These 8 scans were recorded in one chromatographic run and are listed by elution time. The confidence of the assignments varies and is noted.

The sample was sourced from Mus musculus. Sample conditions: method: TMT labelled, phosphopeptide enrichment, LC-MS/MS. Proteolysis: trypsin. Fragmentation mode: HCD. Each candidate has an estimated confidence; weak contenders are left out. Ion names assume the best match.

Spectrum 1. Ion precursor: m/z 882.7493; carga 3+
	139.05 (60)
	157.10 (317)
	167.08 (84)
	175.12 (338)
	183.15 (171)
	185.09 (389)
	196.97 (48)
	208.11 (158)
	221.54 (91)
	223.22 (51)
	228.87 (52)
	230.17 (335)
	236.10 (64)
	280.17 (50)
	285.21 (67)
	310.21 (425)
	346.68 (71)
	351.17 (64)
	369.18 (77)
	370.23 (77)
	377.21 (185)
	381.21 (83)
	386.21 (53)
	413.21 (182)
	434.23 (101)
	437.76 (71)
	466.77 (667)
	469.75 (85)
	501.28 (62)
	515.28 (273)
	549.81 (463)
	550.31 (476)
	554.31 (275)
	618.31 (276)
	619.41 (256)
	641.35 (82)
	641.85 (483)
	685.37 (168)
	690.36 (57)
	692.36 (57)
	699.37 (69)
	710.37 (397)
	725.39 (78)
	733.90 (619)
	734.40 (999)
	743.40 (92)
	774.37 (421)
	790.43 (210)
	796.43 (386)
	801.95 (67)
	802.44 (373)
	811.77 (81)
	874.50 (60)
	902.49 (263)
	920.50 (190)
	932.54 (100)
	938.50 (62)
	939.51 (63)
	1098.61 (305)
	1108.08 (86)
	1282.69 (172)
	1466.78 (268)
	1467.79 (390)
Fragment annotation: 157.10 [internal-PS-28] | 167.08 [internal-PS-18] | 175.12 [y1] | 185.09 [internal-PS] | 230.17 [intact tag] | 310.21 [y3^2] | 369.18 [internal-PSPS] | 370.23 [b2-64] | 377.21 [b1] | 434.23 [b2] | 466.77 [y6^2] | 501.28 [y7-98^2] | 549.81 [y8-98^2] | 550.31 [y8-98^2 M+1] | 554.31 [b4-64] | 618.31 [b4] | 619.41 [y3] | 641.35 [b5-64] | 641.85 [y10-98^2] | 685.37 [y11-98^2] | 733.90 [y12-98^2] | 734.40 [y12-98^2 M+1] | 774.37 [b6-98] | 932.54 [y6] | 1098.61 [y8-98] | 1282.69 [y10-98] | 1466.78 [y12-98] | 1467.79 [y12-98 M+1]
Suggested sequence: (+229.16)-M(+15.99)GPSSS(+79.97)PIPSPSPS(+79.97)PTDSK(+229.16)R
Probability: 0.45
Alternatives: (+229.16)-M(+15.99)GPSS(+79.97)SPIPSPSPS(+79.97)PTDSK(+229.16)R, 0.20; (+229.16)-M(+15.99)GPSSS(+79.97)PIPSPS(+79.97)PSPTDSK(+229.16)R, 0.20; (+229.16)-M(+15.99)GPSS(+79.97)SPIPSPS(+79.97)PSPTDSK(+229.16)R, 0.10
The peaks do not settle the modification site.

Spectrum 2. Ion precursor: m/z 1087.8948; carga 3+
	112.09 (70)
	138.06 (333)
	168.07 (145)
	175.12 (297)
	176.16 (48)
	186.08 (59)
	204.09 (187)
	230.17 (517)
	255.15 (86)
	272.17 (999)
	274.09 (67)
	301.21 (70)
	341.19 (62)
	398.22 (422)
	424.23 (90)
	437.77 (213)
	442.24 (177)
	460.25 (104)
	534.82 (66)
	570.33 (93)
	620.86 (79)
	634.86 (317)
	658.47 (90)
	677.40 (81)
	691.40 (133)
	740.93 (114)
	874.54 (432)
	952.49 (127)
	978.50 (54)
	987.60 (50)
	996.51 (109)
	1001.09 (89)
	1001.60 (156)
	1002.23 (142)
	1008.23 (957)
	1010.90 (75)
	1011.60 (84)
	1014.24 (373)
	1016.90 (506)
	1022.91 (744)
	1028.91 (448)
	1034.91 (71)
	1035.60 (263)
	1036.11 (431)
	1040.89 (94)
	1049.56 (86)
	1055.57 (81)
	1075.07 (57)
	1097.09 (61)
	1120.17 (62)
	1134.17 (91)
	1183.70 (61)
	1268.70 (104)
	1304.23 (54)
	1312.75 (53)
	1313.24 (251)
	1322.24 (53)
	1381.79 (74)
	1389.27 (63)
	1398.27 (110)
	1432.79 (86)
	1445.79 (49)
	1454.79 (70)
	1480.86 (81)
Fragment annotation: 112.09 [imm. R-17] | 175.12 [y1] | 230.17 [intact tag] | 255.15 [y2-17] | 272.17 [y2] | 301.21 [b1] | 341.19 [y3-98] | 437.77 [b4^2] | 442.24 [y4-98] | 534.82 [b6^2] | 570.33 [b7^2] | 634.86 [b8^2] | 658.47 [b2] | 691.40 [b9^2] | 740.93 [b10^2] | 874.54 [b4] | 996.51 [y10-98] | 1001.09 [b12^2] | 1001.60 [b12^2 M+1] | 1011.60 [b5] | 1035.60 [b13-98^2] | 1036.11 [b13-98^2 M+1] | 1268.70 [b8] | 1312.75 [b19-98^2] | 1381.79 [b9] | 1480.86 [b10]
Suggested sequence: (+229.16)-AK(+229.16)TDHGAEIVYK(+229.16)S(+79.97)PVVSGDTS(+79.97)PR
Probability: 0.95
Alternatives: none in contention
Error: +5.3 ppm
Matched intensity: 44%

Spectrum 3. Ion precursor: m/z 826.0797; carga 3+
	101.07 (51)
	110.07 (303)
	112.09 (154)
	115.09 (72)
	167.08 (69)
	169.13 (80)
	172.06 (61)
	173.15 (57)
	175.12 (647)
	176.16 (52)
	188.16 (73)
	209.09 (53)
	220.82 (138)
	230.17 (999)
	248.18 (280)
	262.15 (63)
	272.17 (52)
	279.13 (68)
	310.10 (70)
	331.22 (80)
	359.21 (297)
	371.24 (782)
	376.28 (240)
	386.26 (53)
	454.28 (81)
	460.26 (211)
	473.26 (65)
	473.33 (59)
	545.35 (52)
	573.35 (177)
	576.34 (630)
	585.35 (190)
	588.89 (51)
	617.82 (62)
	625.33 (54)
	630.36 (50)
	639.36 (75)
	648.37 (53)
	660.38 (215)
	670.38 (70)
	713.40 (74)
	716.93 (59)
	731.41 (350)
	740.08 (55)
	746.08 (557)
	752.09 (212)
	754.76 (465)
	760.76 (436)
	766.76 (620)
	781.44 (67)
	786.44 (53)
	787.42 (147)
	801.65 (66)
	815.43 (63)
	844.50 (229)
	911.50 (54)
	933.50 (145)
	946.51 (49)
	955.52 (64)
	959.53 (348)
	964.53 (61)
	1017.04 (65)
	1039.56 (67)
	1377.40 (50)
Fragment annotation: 112.09 [imm. R-17] | 175.12 [y1] | 230.17 [intact tag] | 331.22 [a1] | 359.21 [b1] | 371.24 [y3] | 454.28 [y4-98] | 460.26 [b2] | 545.35 [a3] | 573.35 [b3] | 576.34 [y8-98^2] | 625.33 [y8^2] | 660.38 [b4] | 713.40 [b5-18] | 731.41 [b5] | 844.50 [b6] | 959.53 [b7]
Suggested sequence: (+229.16)-ETISAIDTS(+79.97)PK(+229.16)ENT(+79.97)PVR
Probability: 0.85
Alternatives: (+229.16)-ETISAIDT(+79.97)SPK(+229.16)ENT(+79.97)PVR, 0.10
The peaks do not settle the modification site.
Error: +4.3 ppm
Matched intensity: 48%

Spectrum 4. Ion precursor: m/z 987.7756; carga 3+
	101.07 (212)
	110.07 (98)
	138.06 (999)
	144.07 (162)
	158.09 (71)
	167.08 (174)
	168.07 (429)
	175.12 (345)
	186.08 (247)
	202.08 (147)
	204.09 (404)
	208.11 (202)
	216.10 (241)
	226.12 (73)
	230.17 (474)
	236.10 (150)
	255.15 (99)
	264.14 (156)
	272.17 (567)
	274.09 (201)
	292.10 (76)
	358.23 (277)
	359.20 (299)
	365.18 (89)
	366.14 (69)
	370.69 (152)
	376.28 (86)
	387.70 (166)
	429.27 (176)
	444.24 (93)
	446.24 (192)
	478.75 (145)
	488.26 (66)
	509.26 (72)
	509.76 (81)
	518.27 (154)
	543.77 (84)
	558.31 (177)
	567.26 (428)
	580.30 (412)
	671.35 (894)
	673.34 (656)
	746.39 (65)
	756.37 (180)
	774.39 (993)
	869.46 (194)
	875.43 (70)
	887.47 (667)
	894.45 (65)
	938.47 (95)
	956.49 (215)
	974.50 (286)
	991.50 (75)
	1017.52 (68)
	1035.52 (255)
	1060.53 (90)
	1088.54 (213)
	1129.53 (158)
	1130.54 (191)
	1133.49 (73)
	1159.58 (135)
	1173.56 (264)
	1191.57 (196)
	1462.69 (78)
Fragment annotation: 101.07 [imm. Q] | 158.09 [y1-17] | 175.12 [y1] | 202.08 [internal-SN] | 216.10 [internal-SQ] | 226.12 [internal-PQ] | 230.17 [intact tag] | 255.15 [y2-17] | 272.17 [y2] | 358.23 [b1] | 359.20 [y3] | 370.69 [y7-98^2] | 429.27 [b2] | 446.24 [y4] | 518.27 [y10-98^2] | 558.31 [b3] | 567.26 [y10^2] | 671.35 [y6] | 673.34 [b4] | 746.39 [a5] | 756.37 [b5-18] | 774.39 [b5] | 869.46 [b6-18] | 887.47 [b6] | 938.47 [y9-98] | 956.49 [b7-18] | 974.50 [b7] | 1035.52 [y10-98] | 1088.54 [b8] | 1133.49 [y10] | 1159.58 [b9]
Suggested sequence: (+229.16)-QAEDTISNASSQLSS(+79.97)PPTS(+79.97)PQSSPR
Probability: 0.65
Alternatives: (+229.16)-QAEDTISNASSQLS(+79.97)SPPTS(+79.97)PQSSPR, 0.15; (+229.16)-QAEDTISNASS(+79.97)QLSSPPTS(+79.97)PQSSPR, 0.05; (+229.16)-QAEDTISNASSQLSS(+79.97)PPT(+79.97)SPQSSPR, 0.05
The peaks do not settle the modification site.

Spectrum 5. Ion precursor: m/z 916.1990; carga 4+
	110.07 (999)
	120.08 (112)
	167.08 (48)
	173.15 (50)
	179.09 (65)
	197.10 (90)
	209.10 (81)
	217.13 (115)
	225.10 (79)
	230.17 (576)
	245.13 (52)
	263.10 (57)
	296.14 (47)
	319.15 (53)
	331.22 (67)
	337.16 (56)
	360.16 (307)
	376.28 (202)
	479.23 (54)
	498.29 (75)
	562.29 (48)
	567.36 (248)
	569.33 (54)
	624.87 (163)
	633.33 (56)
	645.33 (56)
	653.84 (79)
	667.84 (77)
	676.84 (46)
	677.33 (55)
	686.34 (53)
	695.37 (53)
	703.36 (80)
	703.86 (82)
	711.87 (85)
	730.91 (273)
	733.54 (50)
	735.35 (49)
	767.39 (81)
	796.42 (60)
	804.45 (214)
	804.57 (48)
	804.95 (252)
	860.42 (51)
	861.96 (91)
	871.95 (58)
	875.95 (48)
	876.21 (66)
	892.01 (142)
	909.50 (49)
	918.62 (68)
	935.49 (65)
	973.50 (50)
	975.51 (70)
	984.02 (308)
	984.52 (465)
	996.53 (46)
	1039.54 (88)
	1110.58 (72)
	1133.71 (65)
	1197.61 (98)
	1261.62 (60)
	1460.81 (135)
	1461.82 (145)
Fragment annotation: 110.07 [imm. H] | 120.08 [imm. F] | 197.10 [internal-SH-28] | 209.10 [internal-HA] | 217.13 [internal-PF-28] | 225.10 [internal-SH] | 230.17 [intact tag] | 245.13 [internal-PF] | 263.10 [internal-FD] | 296.14 [internal-SHA] | 337.16 [internal-HAQ] | 360.16 [internal-PFD] | 376.28 [y1] | 498.29 [b3-64] | 562.29 [b3] | 567.36 [y6^2] | 569.33 [b4-64] | 624.87 [y7^2] | 633.33 [b4] | 730.91 [y9^2] | 733.54 [y2] | 735.35 [b13-98^2] | 804.45 [y10^2] | 804.57 [y3] | 804.95 [y10^2 M+1] | 860.42 [b7-98] | 861.96 [y11^2] | 918.62 [y4] | 935.49 [y12^2] | 973.50 [b8-98] | 975.51 [y13-17^2] | 984.02 [y13^2] | 984.52 [y13^2 M+1] | 1039.54 [y14-17^2] | 1133.71 [y6] | 1261.62 [b11-98] | 1460.81 [y9] | 1461.82 [y9 M+1]
Suggested sequence: (+229.16)-M(+15.99)GQAGS(+79.97)TISNSHAQPFDFPDDSQNAK(+229.16)K(+229.16)
Probability: 0.50
Alternatives: (+229.16)-M(+15.99)GQAGST(+79.97)ISNSHAQPFDFPDDSQNAK(+229.16)K(+229.16), 0.25; (+229.16)-M(+15.99)GQAGSTIS(+79.97)NSHAQPFDFPDDSQNAK(+229.16)K(+229.16), 0.10; (+229.16)-M(+15.99)GQAGSTISNS(+79.97)HAQPFDFPDDSQNAK(+229.16)K(+229.16), 0.10
The peaks do not settle the modification site.

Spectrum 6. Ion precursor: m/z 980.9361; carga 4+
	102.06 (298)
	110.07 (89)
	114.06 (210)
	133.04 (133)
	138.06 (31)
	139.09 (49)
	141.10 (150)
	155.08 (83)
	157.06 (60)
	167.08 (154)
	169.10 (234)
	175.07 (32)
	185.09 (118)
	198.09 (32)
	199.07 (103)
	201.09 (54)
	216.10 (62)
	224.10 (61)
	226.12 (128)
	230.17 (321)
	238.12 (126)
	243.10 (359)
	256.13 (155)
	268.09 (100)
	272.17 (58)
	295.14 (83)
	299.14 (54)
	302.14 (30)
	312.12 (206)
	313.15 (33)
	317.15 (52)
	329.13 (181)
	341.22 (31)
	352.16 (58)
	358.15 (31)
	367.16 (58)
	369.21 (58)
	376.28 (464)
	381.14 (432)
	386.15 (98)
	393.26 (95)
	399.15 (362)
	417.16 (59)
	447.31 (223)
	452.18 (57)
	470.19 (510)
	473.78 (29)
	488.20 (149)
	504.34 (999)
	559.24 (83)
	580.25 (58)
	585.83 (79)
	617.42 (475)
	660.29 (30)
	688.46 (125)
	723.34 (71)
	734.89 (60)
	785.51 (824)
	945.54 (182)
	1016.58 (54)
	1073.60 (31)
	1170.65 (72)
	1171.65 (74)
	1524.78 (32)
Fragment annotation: 102.06 [imm. E] | 114.06 [b1] | 133.04 [imm. C(cam)] | 141.10 [internal-PA-28] | 155.08 [internal-PG] | 157.06 [internal-SS-18] | 167.08 [internal-PS-18] | 169.10 [internal-PA] | 175.07 [internal-SS] | 185.09 [internal-PS] | 198.09 [internal-SGA-18] | 201.09 [internal-AE] | 216.10 [internal-SGA] | 226.12 [internal-PGA] | 230.17 [intact tag] | 238.12 [internal-PSA-18] | 243.10 [b2] | 256.13 [internal-PSA] | 302.14 [a3] | 312.12 [b3-18] | 317.15 [internal-SSAA] | 329.13 [internal-AC(+57.02)P] | 369.21 [internal-PSAL] | 376.28 [y1] | 386.15 [internal-PGAC(+57.02)] | 393.26 [y6^2] | 399.15 [b4-18] | 417.16 [b4] | 447.31 [y2] | 470.19 [b5-18] | 488.20 [b5] | 504.34 [y3] | 559.24 [b6] | 585.83 [y10^2] | 617.42 [y4] | 660.29 [b7] | 688.46 [y5] | 785.51 [y6] | 945.54 [y7] | 1016.58 [y8] | 1073.60 [y9] | 1170.65 [y10] | 1171.65 [y10 M+1] | 1524.78 [y16-98]
Suggested sequence: (+42.01)-AESSAATQS(+79.97)PSVSSSSSGAEPSALGGGGGS(+79.97)PGAC(+57.02)PALGAK(+229.16)
Probability: 0.40
Alternatives: (+42.01)-AESSAATQS(+79.97)PSVS(+79.97)SSSSGAEPSALGGGGGSPGAC(+57.02)PALGAK(+229.16), 0.05; (+42.01)-AESSAATQS(+79.97)PS(+79.97)VSSSSSGAEPSALGGGGGSPGAC(+57.02)PALGAK(+229.16), 0.05; (+42.01)-AESSAATQS(+79.97)PSVSS(+79.97)SSSGAEPSALGGGGGSPGAC(+57.02)PALGAK(+229.16), 0.05
The peaks do not settle the modification site.

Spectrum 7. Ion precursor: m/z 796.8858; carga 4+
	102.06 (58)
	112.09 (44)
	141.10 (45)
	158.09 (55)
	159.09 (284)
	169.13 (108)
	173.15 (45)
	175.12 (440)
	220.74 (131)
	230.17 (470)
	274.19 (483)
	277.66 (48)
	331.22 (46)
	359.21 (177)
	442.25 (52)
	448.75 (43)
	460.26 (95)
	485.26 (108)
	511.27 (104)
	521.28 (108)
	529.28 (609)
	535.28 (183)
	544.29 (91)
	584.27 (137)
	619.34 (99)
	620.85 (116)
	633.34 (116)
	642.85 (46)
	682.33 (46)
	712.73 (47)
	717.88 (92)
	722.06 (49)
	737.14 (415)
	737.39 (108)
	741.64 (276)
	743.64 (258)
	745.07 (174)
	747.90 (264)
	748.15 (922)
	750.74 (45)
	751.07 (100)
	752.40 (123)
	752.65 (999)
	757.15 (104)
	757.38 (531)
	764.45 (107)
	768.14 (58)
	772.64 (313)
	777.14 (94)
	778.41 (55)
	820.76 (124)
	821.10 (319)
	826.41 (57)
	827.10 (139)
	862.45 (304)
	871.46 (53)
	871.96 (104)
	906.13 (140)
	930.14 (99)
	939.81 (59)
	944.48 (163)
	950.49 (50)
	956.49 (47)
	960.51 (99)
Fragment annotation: 102.06 [imm. E] | 112.09 [imm. R-17] | 158.09 [y1-17] | 159.09 [imm. W] | 175.12 [y1] | 230.17 [intact tag] | 274.19 [y2] | 331.22 [a1] | 359.21 [b1] | 442.25 [b2-18] | 460.26 [b2] | 529.28 [b3-98] | 535.28 [b8-98^2] | 584.27 [b8^2] | 620.85 [y9-98^2] | 633.34 [b10-98^2] | 682.33 [b10^2] | 757.38 [y6] | 778.41 [y11-98^2] | 826.41 [y7-98] | 862.45 [y13-98^2] | 960.51 [y15-98^2]
Suggested sequence: (+229.16)-ETS(+79.97)PTRGEPVPAWEGK(+229.16)S(+79.97)PEQEVR
Probability: 0.95
Alternatives: none in contention
Error: +3.0 ppm
Matched intensity: 40%

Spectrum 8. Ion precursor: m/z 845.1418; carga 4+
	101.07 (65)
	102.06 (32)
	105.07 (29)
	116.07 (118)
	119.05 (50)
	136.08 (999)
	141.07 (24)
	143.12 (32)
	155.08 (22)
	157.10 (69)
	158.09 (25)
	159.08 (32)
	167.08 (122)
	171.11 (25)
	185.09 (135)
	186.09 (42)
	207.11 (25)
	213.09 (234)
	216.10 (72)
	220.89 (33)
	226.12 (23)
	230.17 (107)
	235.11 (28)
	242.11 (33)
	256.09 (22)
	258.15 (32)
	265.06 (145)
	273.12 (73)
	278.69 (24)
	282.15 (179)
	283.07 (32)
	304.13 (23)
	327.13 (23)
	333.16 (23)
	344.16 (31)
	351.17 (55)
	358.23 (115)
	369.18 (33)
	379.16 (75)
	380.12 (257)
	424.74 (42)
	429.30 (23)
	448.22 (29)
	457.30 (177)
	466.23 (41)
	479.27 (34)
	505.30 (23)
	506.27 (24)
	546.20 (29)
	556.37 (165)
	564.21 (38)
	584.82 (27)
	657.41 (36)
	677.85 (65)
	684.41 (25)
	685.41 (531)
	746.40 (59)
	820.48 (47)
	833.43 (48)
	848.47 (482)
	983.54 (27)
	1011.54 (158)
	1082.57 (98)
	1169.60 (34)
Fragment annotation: 101.07 [imm. Q] | 102.06 [imm. E] | 116.07 [y1] | 136.08 [imm. Y] | 141.07 [internal-AS-18] | 143.12 [internal-GI-28] | 155.08 [internal-PG] | 158.09 [internal-QG-28] | 159.08 [internal-AS] | 171.11 [internal-GI] | 185.09 [y2-98] | 186.09 [internal-QG] | 207.11 [internal-YA-28] | 216.10 [internal-SQ] | 226.12 [internal-PGA] | 230.17 [intact tag] | 235.11 [internal-YA] | 265.06 [y2-18] | 273.12 [internal-SQG] | 282.15 [y3-98] | 283.07 [y2] | 327.13 [internal-YY] | 344.16 [internal-ASQG] | 358.23 [b1] | 369.18 [y4-98] | 380.12 [y3] | 429.30 [a2] | 457.30 [b2] | 466.23 [y5-98] | 479.27 [internal-PGAPR] | 546.20 [y5-18] | 556.37 [b3] | 564.21 [y5] | 657.41 [a4] | 685.41 [b4] | 820.48 [a5] | 848.47 [b5] | 983.54 [a6] | 1011.54 [b6] | 1082.57 [b7] | 1169.60 [b8]
Suggested sequence: (+229.16)-QVVEYYASQGIS(+79.97)PGAPRPSTPAM(+15.99)TPSPS(+79.97)P
Probability: 0.40
Alternatives: (+229.16)-QVVEYYASQGISPGAPRPST(+79.97)PAM(+15.99)TPSPS(+79.97)P, 0.25; (+229.16)-QVVEYYASQGISPGAPRPSTPAM(+15.99)T(+79.97)PSPS(+79.97)P, 0.10; (+229.16)-QVVEYYASQGISPGAPRPS(+79.97)TPAM(+15.99)TPSPS(+79.97)P, 0.10
The peaks do not settle the modification site.